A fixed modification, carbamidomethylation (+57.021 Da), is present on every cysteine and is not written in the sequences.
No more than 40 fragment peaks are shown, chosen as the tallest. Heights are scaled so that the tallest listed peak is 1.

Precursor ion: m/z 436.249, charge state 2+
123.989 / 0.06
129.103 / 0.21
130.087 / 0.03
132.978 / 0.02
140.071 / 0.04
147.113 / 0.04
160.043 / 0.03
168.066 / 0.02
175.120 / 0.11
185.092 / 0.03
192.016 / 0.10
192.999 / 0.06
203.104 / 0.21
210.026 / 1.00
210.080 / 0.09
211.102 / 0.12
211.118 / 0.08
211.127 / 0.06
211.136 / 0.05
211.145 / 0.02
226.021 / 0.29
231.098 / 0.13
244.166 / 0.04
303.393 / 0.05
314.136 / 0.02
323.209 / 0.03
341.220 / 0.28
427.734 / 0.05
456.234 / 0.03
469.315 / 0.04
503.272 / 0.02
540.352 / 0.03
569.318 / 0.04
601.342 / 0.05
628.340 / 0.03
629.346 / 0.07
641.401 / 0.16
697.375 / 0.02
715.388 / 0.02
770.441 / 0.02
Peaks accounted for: y1 +K at 147.113, y2 +P at 244.166, y3 +P at 341.220, y4 +K at 469.315, y5 +A at 540.352, y6 +T at 641.401, y7 +E at 770.441, b2 +TE at 231.098, y1-18 at 129.103, y1-17 at 130.087, y3-18 at 323.209, b3-18 at 314.136, a2 at 203.104, prec-17^2+ at 427.734
Match: TETAKPPK (near certain, 99%)
Chemical formula: C38H66N10O13; Monoisotopic mass: 870.4811 Da; Share of listed intensity explained: 34%; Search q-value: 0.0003; Organism: Drosophila melanogaster; Measured neutral mass: 870.483 Da

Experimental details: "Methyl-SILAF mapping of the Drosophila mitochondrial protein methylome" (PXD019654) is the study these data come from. The analysed material came from Drosophila melanogaster. Enzyme used for proteolysis: trypsin. Fragmentation = HCD.